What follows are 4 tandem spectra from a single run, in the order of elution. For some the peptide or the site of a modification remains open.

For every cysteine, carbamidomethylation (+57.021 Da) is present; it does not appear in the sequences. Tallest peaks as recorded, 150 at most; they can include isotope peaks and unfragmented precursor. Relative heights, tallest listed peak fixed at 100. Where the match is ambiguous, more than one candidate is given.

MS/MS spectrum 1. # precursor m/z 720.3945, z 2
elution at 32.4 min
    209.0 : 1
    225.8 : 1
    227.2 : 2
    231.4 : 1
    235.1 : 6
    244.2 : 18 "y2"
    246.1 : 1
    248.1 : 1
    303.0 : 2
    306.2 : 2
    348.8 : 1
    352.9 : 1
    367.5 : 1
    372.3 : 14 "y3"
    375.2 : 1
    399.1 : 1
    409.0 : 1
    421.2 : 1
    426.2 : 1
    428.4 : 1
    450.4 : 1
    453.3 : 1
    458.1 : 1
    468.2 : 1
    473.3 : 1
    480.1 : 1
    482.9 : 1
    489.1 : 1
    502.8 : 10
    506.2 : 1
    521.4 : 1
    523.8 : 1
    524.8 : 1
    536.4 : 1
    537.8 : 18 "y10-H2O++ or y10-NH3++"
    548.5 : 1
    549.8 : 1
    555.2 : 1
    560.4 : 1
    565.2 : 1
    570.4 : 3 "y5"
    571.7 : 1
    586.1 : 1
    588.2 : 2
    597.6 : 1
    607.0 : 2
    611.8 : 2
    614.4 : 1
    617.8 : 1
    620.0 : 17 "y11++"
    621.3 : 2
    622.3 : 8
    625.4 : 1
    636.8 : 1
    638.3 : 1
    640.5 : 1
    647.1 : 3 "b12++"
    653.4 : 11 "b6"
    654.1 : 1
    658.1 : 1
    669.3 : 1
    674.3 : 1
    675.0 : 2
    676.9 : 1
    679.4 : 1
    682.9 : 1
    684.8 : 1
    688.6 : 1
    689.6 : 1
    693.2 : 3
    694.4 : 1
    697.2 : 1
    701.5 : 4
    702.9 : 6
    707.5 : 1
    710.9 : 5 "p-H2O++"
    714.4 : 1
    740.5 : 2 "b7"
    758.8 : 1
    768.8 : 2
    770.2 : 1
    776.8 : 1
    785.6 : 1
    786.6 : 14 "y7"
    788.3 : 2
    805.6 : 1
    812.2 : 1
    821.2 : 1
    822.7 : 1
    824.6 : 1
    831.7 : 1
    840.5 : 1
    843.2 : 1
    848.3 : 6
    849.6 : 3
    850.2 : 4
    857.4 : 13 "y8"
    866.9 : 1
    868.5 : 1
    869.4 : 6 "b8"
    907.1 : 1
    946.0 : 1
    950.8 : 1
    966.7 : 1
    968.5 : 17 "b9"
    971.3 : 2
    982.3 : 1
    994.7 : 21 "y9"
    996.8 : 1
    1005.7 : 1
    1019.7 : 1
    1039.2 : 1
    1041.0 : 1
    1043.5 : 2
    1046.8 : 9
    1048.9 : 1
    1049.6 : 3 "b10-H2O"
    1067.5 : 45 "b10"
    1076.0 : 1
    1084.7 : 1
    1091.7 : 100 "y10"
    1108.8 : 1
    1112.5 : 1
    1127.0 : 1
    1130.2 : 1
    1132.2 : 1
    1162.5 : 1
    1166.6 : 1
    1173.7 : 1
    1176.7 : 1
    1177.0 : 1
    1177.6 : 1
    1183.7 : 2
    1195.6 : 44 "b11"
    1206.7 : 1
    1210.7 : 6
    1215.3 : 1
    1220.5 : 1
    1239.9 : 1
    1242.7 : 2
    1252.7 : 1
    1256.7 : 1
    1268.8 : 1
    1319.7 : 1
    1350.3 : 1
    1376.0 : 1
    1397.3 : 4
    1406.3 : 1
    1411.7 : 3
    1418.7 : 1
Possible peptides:
  SLFPHASEVVKPQ selected as M+1: near certain
Elemental formula: C66H103N17O19
Bond coverage: 11 of 12

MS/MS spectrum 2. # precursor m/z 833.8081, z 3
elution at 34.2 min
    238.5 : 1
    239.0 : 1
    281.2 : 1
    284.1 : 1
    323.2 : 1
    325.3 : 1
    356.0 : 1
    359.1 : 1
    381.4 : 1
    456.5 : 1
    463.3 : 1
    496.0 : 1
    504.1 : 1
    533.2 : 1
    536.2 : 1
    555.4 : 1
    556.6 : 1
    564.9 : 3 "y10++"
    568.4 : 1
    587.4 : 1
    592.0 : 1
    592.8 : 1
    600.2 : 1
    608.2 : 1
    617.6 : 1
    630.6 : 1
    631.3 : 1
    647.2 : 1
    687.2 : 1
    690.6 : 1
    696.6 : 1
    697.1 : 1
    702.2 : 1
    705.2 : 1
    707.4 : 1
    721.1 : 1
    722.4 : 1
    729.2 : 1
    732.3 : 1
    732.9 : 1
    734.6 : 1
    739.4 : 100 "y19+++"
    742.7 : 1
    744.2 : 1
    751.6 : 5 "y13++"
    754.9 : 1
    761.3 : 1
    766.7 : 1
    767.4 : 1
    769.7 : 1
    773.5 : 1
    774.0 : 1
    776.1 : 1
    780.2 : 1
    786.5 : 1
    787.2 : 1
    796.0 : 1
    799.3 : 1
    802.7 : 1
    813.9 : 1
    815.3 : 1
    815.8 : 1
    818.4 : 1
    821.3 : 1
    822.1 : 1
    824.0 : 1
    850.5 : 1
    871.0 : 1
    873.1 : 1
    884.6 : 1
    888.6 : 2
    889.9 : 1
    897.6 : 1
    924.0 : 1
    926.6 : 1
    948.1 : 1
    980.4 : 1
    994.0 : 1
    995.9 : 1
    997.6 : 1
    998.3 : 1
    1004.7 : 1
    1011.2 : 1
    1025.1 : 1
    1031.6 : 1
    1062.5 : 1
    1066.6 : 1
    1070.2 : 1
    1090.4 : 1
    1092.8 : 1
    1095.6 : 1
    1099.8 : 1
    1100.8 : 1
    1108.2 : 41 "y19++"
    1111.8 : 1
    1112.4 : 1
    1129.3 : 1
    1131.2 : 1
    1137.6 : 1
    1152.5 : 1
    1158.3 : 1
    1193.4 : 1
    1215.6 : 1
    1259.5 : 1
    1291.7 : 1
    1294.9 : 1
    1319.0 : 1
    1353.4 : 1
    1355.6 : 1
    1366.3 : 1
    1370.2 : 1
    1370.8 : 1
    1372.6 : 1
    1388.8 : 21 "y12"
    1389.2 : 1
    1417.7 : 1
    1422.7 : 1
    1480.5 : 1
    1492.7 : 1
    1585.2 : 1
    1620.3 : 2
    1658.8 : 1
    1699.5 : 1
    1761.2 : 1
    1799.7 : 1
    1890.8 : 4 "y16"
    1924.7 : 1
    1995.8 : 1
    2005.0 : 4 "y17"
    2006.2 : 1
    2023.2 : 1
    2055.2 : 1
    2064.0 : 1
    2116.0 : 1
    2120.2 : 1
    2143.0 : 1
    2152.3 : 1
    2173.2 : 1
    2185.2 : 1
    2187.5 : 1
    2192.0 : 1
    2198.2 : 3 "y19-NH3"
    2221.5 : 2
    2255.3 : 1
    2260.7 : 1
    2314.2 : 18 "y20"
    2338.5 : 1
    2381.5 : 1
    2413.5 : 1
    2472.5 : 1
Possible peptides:
  LAVPINNQFIPYPNYAKPVAIR selected as M+1: toss-up
  LAVPIN(+0.98)NQFIPYPNYAKPVAIR: long shot
  LAVPINN(+0.98)QFIPYPNYAKPVAIR: long shot

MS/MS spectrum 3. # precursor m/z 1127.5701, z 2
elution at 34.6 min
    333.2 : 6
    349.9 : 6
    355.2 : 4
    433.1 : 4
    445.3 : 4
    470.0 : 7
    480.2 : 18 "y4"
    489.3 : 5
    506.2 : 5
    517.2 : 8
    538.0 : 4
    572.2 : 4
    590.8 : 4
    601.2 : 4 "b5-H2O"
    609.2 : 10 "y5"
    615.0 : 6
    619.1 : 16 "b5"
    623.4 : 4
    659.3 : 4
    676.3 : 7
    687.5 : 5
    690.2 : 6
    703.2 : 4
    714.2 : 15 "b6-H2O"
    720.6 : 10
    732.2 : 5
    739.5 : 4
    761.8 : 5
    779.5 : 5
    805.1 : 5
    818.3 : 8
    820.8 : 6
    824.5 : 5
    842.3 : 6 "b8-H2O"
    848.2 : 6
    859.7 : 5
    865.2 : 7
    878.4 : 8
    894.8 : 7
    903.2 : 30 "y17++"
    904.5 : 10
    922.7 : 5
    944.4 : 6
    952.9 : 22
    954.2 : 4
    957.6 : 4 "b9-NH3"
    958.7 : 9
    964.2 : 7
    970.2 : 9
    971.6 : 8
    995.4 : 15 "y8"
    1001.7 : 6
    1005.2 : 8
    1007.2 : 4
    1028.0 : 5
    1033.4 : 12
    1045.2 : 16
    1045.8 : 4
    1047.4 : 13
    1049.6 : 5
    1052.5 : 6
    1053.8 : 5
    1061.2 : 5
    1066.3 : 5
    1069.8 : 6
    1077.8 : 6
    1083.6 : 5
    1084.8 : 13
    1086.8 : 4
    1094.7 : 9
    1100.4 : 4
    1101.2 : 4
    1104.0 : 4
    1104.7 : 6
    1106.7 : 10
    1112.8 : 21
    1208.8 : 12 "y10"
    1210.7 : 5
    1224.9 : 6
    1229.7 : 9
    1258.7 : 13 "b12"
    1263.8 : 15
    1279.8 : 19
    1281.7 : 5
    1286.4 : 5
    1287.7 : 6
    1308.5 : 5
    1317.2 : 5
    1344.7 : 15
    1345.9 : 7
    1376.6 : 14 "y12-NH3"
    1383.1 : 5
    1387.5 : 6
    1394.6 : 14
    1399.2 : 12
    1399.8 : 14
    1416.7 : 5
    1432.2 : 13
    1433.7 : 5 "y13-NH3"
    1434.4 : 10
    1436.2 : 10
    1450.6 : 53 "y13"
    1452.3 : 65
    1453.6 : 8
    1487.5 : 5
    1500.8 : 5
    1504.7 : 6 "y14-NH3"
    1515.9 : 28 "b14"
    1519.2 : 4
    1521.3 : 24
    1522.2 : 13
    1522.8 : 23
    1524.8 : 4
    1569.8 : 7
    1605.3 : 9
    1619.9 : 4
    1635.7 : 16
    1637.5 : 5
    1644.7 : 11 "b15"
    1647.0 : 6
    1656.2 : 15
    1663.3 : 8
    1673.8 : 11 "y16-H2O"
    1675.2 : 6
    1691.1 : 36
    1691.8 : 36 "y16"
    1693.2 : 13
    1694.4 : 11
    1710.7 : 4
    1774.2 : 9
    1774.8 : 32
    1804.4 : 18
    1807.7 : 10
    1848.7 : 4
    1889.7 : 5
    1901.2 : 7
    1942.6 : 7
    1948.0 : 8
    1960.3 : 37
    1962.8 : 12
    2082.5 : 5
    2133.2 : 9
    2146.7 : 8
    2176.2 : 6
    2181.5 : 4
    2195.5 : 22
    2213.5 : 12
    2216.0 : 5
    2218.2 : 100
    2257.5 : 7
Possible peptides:
  WYVIGLAGNAVNKEEEGEFK selected as M+1: near certain
Elemental formula: C103H153N25O32
Bond coverage: 9 of 19
From protein: Neutrophil gelatinase-associated lipocalin (Cadr_000016289, A0A5N4E963)

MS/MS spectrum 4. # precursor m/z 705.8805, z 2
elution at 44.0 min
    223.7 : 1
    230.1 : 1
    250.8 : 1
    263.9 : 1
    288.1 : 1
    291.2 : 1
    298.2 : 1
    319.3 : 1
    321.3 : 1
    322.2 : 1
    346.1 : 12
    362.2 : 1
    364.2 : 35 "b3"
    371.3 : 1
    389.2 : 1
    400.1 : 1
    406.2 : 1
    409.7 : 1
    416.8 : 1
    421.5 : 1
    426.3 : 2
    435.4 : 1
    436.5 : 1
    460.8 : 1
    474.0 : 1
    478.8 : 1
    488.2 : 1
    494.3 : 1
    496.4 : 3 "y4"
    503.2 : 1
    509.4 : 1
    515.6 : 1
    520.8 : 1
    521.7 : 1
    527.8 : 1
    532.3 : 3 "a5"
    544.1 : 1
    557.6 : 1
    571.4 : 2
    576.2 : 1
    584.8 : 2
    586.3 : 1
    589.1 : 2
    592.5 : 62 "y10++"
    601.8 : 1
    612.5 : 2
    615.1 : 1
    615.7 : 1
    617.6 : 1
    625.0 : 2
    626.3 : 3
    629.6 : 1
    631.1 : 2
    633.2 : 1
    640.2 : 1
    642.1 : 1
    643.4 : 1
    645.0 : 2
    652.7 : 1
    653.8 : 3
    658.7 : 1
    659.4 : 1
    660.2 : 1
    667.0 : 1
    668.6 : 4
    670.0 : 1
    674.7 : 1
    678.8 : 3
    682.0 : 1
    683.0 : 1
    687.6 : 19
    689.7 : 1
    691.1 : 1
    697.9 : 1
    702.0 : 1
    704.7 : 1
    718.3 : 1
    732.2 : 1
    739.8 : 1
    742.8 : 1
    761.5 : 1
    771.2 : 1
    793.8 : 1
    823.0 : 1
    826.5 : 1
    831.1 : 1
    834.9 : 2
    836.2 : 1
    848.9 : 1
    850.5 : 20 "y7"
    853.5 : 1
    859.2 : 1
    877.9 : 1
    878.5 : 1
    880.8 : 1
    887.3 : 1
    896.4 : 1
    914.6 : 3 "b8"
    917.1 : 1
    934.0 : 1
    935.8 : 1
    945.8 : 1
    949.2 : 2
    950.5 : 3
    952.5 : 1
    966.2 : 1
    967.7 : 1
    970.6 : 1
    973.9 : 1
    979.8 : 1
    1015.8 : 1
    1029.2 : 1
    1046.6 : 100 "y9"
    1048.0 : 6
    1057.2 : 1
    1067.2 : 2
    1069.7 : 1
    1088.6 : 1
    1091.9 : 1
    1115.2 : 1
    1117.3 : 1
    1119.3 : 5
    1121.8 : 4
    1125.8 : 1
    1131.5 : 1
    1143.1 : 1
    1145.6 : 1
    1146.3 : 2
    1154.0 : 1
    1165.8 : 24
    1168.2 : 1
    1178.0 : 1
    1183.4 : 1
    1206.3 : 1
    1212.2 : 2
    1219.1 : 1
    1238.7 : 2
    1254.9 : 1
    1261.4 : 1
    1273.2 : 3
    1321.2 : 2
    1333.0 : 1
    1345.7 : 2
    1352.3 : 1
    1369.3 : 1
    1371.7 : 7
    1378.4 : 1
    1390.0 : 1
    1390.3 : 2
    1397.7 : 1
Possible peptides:
  LLHPVPQESSFR selected as M+1: near certain
Elemental formula: C64H100N18O18
Bond coverage: 4 of 11
From protein: Glycosylation-dependent cell adhesion molecule 1 (GLYCAM1, P15522)

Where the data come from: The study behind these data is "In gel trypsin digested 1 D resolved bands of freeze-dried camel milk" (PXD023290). The sample comes from Camelus dromedarius. Whole camel milk powders were made by spray drying at several inlet temperatures and by freeze drying, and their protein properties were compared. These runs are in-gel trypsin digests of 1D SDS-PAGE bands of the soluble protein fraction of freeze-dried camel milk, used to identify the proteins in each band. Sample conditions: material: milk powder; treatment: freeze drying; extract: soluble protein fraction, in-gel trypsin digest. Cleaved with trypsin. What were the spectra measured on? LTQ Orbitrap XL. The fragment scans are low resolution (about ±0.5 m/z).